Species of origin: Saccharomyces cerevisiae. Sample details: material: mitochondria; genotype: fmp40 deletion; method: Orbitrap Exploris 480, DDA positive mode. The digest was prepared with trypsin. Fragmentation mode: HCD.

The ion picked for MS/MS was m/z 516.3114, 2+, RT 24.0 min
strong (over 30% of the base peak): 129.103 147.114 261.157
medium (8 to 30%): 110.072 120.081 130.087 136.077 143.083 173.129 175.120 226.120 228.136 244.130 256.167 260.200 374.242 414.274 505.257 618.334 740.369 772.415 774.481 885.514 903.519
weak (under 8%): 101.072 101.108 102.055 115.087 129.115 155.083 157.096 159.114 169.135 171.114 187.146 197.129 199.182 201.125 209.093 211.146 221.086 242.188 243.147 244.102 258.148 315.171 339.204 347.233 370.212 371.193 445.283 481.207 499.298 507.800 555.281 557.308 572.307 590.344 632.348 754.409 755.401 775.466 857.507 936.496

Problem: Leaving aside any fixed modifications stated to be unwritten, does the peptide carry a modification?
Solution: No, nothing to report.

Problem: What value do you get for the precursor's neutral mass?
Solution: The value is 1030.608 Da, the product of (m/z − 1.00728) and 2.

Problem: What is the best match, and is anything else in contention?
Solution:
* KESNLLSIK	99%

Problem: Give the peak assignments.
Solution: y1 at 147.114, y2 at 260.200, y3 at 347.233, y7 at 774.481, y8 at 903.519, b2 at 258.148, b5 at 572.307, b8 at 885.514, y1-18 at 129.103, y1-17 at 130.087, y2-18 at 242.188, b5-17 at 555.281, b7-18 at 754.409, b7-17 at 755.401, a1 at 101.108, precursor-17^2 at 507.800, int(SNL) at 315.171, E immonium at 102.055

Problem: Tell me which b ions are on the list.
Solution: b2, b5 and b8.

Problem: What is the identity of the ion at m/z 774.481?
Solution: m/z 774.481 is identified as y7, representing the last 7 residues (SNLLSIK), charge 1+.